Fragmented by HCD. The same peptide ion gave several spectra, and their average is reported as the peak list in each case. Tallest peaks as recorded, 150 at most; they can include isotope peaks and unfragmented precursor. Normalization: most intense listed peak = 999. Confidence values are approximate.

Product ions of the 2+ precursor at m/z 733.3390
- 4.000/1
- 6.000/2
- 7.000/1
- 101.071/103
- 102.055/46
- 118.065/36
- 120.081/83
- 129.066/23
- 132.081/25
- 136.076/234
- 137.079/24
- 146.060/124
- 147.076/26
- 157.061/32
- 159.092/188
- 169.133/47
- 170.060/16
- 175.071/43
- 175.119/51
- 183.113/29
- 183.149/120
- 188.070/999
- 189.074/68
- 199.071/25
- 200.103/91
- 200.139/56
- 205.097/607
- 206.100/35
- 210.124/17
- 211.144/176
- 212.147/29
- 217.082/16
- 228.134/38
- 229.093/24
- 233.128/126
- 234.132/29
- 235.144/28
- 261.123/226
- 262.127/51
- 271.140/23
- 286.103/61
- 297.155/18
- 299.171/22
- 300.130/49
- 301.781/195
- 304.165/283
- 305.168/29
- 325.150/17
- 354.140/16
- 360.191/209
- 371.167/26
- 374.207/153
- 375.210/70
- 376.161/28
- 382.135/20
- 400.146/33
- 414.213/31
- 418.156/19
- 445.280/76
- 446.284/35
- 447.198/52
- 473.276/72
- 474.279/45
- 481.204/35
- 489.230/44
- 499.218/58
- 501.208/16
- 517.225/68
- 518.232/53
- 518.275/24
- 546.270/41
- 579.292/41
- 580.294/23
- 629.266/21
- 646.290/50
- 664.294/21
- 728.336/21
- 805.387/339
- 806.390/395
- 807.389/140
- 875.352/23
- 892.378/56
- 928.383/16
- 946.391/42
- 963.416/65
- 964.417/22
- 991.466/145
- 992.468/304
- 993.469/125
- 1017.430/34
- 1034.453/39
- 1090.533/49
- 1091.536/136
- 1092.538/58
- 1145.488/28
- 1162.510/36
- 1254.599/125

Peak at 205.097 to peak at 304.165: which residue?
Peak-to-peak difference 99.068; matches valine (V), residue mass 99.068.

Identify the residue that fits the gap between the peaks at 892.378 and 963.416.
The residue mass of alanine (A) is 71.037, which matches the gap of 71.038.

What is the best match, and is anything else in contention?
{"SSEGGVFNNAAQVW": "99%"}

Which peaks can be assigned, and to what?
y1 at 205.097 | y2 at 304.165 | b2 at 175.071 | b5 at 418.156 | b6 at 517.225 | b7 at 664.294 | b9 at 892.378 | b10 at 963.416 | b11 at 1034.453 | b12 at 1162.510 | y3-H2O at 414.213 | b2-H2O at 157.061 | b3-H2O at 286.103 | b5-H2O at 400.146 | b6-H2O at 499.218 | b9-NH3 at 875.352 | b10-NH3 at 946.391 | b11-NH3 at 1017.430 | b12-NH3 at 1145.488 | a2 at 147.076 | a6 at 489.230 | int AAQ at 271.140 | int AQV at 299.171 | int NNA at 300.130 | int NNAA at 371.167 | int FNN at 376.161 | int FNNA at 447.198 | Imm-Q at 101.071 | Imm-E at 102.055 | Imm-F at 120.081 | Imm-W at 159.092 | y1 isotope at 206.100 | y2 isotope at 305.168 | b10 isotope at 964.417

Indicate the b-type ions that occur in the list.
b2, b5, b6, b7, b9, b10, b11 and b12.